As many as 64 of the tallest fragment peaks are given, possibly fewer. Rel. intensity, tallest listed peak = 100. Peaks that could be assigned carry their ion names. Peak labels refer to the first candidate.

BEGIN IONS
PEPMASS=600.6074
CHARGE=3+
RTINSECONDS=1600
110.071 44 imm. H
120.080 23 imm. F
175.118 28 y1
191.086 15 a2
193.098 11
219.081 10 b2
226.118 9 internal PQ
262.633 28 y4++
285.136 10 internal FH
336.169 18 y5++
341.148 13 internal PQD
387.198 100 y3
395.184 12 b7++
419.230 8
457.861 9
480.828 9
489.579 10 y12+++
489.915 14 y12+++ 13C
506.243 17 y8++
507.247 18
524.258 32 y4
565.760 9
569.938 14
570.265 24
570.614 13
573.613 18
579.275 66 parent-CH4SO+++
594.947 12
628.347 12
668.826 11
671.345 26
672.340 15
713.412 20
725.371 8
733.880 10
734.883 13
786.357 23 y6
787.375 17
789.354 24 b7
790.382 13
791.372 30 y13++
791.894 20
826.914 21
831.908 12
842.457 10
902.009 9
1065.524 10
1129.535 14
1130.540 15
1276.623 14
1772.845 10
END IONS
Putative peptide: M(ox)ADIRDAPQDFHPDR (prob. 0.99)
Chemical formula: C75H114N24O26S | Monoisotopic mass: 1798.8057 Da | Mass error: -2.9 ppm | Protein match: Filamin-A (FLNA, P21333) | Protein positions: 660-674 | Protein's organism: Homo sapiens | Neutral mass: 1798.800 Da | Residues whose order the peaks leave open: M1-A2, I4-A7, P8-Q9, P13-D14

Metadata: The specimen is from Homo sapiens. Fragmentation | HCD.